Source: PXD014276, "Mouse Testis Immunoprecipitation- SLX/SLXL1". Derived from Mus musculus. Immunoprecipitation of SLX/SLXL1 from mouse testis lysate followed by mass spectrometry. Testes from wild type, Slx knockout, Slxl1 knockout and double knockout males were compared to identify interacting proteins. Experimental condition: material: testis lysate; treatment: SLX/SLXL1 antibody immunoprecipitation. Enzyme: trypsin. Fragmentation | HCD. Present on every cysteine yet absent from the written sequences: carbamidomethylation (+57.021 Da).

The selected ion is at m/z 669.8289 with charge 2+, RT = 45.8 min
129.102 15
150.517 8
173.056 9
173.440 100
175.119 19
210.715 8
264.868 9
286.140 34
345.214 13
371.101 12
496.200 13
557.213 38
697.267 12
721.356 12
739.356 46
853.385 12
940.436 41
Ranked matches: {"GDILSNPCHTPK": "99%"}
Modifications: only the fixed ones; Mass error: +2.6 ppm; Explained intensity: 45%; Bond coverage: 5 of 11; Source protein: Protein phosphatase Slingshot homolog 2 (Ssh2, Q5SW75); Protein positions: 770-781; Protein's organism: Mus musculus; Stretches of unproven order: G1-D2, S5-N6, P7-H9, T10-K12
Matched peaks:
129.102  y1-H2O
173.056  b2
286.140  b3
345.214  y3
496.200  int(PCHT)
721.356  y6-H2O
739.356  y6
940.436  y8